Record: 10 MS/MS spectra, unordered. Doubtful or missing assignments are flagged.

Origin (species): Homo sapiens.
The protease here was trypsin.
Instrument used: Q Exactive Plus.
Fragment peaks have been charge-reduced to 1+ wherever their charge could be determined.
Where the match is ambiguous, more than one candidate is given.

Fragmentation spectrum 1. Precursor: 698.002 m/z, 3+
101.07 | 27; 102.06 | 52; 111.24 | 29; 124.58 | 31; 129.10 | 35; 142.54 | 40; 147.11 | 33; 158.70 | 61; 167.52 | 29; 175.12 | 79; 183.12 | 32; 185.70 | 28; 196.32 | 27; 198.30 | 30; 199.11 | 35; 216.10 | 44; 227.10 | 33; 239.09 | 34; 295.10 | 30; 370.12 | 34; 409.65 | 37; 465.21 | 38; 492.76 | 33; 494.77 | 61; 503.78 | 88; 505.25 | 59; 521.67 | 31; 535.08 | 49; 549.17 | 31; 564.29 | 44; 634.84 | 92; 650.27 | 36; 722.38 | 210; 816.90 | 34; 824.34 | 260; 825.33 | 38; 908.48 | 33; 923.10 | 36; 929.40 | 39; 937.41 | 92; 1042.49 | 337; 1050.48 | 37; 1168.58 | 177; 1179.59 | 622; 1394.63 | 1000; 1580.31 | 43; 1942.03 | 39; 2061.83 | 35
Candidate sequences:
1) NSEGRQEQLLLSSDSASDR | 90%
Modifications: none
Monoisotopic mass: 2090.9829 Da
From protein: Rho guanine nucleotide exchange factor 16 (ARHGEF16, Q5VV41)
Measured neutral mass: 2090.984 Da
Peak annotations:
1042.49: b9
824.34: y8
634.84: b11^2
937.41: y9
175.12: y1
102.06: immonium E
216.10: y4-17^2
929.40: b8
465.21: b8^2
650.27: y6
101.07: immonium Q

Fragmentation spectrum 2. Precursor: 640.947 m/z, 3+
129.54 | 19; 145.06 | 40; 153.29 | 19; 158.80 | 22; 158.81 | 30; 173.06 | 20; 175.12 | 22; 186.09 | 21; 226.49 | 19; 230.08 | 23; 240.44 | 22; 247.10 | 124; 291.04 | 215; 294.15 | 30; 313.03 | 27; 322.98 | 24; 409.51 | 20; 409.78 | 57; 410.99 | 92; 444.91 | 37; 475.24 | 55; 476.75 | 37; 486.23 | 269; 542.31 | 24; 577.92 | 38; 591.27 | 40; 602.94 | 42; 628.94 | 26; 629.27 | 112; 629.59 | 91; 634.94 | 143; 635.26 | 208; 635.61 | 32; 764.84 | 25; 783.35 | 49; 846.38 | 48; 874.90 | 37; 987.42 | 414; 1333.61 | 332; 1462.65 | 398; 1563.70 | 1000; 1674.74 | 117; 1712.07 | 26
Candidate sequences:
1) DGGQTESNEEGKENRDR | 90%
Modifications: none
Monoisotopic mass: 1919.8205 Da
From protein: Ubiquitin-associated protein 2-like (UBAP2L, Q14157)
Measured neutral mass: 1919.819 Da
Peak annotations:
1563.70: y13
1462.65: y12
1333.61: y11
634.94: precursor-18^3
1674.74: y14-17
846.38: y14^2
145.06: a2
874.90: y15^2
230.08: b3
175.12: y1
186.09: internal-GQ
173.06: b2

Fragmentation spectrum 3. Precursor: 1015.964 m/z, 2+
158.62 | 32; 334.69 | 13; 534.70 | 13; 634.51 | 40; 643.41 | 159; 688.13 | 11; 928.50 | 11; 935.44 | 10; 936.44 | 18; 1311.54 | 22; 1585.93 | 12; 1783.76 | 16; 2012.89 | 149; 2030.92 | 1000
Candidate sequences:
1) C(cam)SQVQQDHLNQTDASATK | 60%
2) something unlisted | 40%
Measured neutral mass: 2029.913 Da
Peak annotations:
2030.92: precursor
1783.76: b16
935.44: y9

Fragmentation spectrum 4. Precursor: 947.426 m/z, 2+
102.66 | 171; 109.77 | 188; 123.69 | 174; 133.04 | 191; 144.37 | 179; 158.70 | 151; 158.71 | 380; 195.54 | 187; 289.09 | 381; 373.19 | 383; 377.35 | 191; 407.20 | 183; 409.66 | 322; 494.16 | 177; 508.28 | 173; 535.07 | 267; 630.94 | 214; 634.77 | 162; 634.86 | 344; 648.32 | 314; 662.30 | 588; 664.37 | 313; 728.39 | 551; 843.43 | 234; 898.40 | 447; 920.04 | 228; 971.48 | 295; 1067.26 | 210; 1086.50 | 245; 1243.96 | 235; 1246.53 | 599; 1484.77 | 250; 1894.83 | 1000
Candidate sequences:
1) VLC(cam)QFC(cam)DQDPAQDAVK | 90%
Modifications: carbamidomethylation on C3 and carbamidomethylation on C6
Monoisotopic mass: 1892.8397 Da
From protein: E3 ubiquitin-protein ligase Midline-1 (MID1, O15344)
Measured neutral mass: 1892.837 Da
Peak annotations:
1246.53: y11
728.39: y7
373.19: b3
648.32: b5
971.48: y9
1086.50: y10
843.43: y8
133.04: immonium C(cam)

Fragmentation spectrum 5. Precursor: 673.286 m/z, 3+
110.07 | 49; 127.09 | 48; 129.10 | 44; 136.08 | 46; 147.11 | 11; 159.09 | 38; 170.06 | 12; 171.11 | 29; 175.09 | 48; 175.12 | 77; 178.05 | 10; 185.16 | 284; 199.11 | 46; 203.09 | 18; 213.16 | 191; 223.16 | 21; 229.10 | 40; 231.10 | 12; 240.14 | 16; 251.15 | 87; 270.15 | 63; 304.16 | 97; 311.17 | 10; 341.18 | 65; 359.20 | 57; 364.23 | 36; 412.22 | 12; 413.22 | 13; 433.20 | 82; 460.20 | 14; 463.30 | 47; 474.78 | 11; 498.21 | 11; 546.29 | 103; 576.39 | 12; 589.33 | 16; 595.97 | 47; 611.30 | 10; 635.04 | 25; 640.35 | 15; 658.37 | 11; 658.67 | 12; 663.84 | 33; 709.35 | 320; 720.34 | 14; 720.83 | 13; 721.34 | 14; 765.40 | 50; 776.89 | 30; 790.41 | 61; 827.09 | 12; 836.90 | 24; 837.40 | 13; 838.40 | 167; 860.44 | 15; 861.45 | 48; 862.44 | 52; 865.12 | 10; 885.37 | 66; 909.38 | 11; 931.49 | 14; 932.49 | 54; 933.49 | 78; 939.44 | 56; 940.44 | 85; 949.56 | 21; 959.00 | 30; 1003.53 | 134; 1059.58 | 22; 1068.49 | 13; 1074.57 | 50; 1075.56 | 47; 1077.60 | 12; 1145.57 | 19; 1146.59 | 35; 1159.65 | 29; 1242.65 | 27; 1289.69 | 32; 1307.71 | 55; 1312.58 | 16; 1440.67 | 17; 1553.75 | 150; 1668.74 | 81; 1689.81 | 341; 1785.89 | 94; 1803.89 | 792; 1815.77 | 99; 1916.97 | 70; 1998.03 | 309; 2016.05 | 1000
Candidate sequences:
1) AMM(ox)SQSGHEYDPINYMK | 90%
Modifications: oxidation on M3
Monoisotopic mass: 2016.8380 Da
From protein: E3 ubiquitin-protein ligase RBBP6 (RBBP6, Q7Z6E9)
Measured neutral mass: 2016.836 Da
Peak annotations:
1815.77: y15
1668.74: y14
765.40: y6
110.07: immonium H
175.09: a2
136.08: immonium Y
129.10: y1-18
203.09: b2
147.11: y1

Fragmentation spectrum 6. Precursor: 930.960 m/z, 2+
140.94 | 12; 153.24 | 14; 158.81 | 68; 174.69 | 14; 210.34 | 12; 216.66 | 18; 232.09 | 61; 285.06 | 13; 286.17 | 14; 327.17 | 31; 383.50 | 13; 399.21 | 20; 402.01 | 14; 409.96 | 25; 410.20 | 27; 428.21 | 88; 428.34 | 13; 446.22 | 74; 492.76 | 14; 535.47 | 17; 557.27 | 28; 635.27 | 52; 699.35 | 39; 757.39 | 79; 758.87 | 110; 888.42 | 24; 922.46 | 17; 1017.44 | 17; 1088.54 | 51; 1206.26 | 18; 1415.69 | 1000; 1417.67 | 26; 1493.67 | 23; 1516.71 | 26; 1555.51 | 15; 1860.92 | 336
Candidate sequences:
1) SGSLTPTESIMSLGTHSR | 90%
Modifications: none
Monoisotopic mass: 1859.9047 Da
From protein: Trafficking kinesin-binding protein 1 (TRAK1, Q9UPV9)
Measured neutral mass: 1859.905 Da
Peak annotations:
1415.69: y13
758.87: y14^2
428.21: b5-18
757.39: y7
446.22: b5
232.09: b3
1088.54: y10
699.35: y13-18^2
327.17: b4-18
557.27: y5
888.42: y8
399.21: y3
922.46: precursor-17^2

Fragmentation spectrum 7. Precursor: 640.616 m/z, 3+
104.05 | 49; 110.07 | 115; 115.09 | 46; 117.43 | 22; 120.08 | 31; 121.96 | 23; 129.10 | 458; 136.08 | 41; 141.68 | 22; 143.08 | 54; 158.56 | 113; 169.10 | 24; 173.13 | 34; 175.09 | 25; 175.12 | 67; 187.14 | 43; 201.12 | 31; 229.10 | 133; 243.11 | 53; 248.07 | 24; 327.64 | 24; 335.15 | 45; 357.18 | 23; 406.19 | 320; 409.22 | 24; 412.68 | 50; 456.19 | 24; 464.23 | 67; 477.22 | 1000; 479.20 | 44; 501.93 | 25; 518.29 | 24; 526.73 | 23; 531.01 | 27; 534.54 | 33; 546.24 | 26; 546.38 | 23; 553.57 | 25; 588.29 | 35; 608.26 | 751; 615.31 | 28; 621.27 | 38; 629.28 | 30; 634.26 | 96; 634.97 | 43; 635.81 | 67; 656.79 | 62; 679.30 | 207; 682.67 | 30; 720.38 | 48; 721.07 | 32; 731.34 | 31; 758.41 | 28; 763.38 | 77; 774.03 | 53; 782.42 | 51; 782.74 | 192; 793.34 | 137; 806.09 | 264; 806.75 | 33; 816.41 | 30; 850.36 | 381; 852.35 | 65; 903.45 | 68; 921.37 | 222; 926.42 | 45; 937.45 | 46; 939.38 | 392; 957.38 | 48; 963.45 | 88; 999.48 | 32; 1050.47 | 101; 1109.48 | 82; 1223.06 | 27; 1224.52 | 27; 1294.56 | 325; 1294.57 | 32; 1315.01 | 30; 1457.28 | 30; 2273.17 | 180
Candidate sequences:
1) KM(ox)M(ox)DEINYAKEEAC(cam)R | 60%
2) something unlisted | 40%
Measured neutral mass: 1918.826 Da
Peak annotations:
406.19: y3
793.34: b13^2
175.12: y1
104.05: immonium M
335.15: y2
136.08: immonium Y

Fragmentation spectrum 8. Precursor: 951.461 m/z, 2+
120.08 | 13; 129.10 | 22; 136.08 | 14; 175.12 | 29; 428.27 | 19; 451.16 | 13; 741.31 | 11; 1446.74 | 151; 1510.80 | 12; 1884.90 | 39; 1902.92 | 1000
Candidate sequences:
1) (pyro)-QTQDWVLQSFEEPRR | 90%
Modifications: cyclisation to pyroglutamate on the N-terminus
Monoisotopic mass: 1900.9068 Da
From protein: Cingulin (CGN, Q9P2M7)
Measured neutral mass: 1900.907 Da
Peak annotations:
1446.74: y11
175.12: y1
428.27: y3
120.08: immonium F
741.31: b6

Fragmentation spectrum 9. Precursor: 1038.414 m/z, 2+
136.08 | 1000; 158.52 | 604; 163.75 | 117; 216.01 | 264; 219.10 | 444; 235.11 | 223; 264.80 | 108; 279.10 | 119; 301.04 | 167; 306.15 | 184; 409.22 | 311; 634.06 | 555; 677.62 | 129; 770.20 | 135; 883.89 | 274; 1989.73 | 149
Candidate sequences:
1) YAALSVDGEDENEGEDYAE | 60%
2) something unlisted | 40%
Measured neutral mass: 2074.813 Da
Peak annotations:
136.08: immonium Y
219.10: y2
235.11: b2
306.15: b3

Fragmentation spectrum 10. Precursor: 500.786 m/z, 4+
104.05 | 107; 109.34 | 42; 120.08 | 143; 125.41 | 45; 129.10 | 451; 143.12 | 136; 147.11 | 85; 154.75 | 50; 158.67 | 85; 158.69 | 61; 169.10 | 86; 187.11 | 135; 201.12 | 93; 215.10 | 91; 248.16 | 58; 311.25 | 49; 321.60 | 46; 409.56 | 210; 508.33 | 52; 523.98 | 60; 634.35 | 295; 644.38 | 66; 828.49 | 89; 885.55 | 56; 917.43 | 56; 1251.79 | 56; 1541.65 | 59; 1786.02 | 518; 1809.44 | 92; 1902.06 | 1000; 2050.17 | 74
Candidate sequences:
1) VDMSKVNLEVIKPWITK | 90%
Modifications: none
Monoisotopic mass: 1999.1176 Da
From protein: Serine/arginine repetitive matrix protein 1 (SRRM1, Q8IYB3)
Measured neutral mass: 1999.115 Da
Peak annotations:
1786.02: y15
129.10: y1-18
634.35: y16^3
187.11: a2
104.05: immonium M
215.10: b2
147.11: y1
644.38: y5
248.16: y2
885.55: y7